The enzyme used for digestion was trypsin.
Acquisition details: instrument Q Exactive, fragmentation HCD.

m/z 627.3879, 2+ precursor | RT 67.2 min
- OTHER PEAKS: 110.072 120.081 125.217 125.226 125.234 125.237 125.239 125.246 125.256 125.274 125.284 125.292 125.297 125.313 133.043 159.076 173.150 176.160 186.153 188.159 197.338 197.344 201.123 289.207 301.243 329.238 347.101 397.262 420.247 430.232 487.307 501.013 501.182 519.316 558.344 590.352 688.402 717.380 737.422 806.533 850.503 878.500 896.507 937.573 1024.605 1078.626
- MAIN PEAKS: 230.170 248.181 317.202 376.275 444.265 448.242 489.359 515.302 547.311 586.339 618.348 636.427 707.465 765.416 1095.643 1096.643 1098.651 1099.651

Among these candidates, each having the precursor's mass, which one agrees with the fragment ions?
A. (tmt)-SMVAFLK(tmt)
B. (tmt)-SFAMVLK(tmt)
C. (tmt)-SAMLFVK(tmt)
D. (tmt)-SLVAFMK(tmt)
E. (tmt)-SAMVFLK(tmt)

A
Matching the b and y ions to the spectrum gives 12 for A, 6 for B, 4 for C, 4 for D and 8 for E.

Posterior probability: 95%
Competing matches: (tmt)-SMVAFIK(tmt) (5%)
Ions assigned, taking the likeliest candidate:
immonium F: 120.081
whole tag: 230.170
a1: 289.207
b1: 317.202
y1: 376.275
a2: 420.247
b2-18: 430.232
b2: 448.242
y2: 489.359
a3: 519.316
b3: 547.311
a4: 590.352
b4: 618.348
y3: 636.427
y4: 707.465
a5: 737.422
b5: 765.416
y5: 806.533
a6: 850.503
b6: 878.500
y6: 937.573